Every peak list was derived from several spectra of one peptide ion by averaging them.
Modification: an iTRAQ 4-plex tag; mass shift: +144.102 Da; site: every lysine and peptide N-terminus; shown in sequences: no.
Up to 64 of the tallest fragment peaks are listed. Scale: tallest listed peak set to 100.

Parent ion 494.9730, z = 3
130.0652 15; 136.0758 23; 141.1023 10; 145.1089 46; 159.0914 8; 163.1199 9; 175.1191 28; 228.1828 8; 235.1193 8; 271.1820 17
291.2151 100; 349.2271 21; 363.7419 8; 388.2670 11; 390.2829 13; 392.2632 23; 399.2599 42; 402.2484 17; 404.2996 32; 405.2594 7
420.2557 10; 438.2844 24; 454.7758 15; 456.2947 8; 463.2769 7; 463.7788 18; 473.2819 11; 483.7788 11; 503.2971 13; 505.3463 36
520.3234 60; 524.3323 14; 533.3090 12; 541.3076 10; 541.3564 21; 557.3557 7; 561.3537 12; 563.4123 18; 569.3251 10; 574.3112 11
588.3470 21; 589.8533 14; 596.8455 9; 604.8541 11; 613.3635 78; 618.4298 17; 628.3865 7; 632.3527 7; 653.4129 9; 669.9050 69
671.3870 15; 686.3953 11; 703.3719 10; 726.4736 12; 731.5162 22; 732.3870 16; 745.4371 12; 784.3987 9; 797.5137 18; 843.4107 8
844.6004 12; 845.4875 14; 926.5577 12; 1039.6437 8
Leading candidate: LWLEAYKK, probability 0.99
Molecular formula: C64[13C]9H115N14[15N]3O15; Calculated mass: 1481.8972 Da
Interpreted peaks: y(1) = 291.2151, y(2) = 563.4123, y(3) = 726.4736, y(3)(2+) = 363.7419, y(4) = 797.5137, y(4)(2+) = 399.2599, y(5) = 926.5577, y(5)(2+) = 463.7788, y(6) = 1039.6437, y(6)(2+) = 520.3234, y(7)(2+) = 613.3635, b(3) = 557.3557, b(4) = 686.3953, b(7)(2+) = 596.8455, y(5)-H2O(2+) = 454.7758, y(7)-NH3(2+) = 604.8541, Imm-Y = 136.0758, Imm-W = 159.0914, tag ion = 145.1089

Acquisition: The material is from Plasmodium falciparum. Ions fragmented via HCD.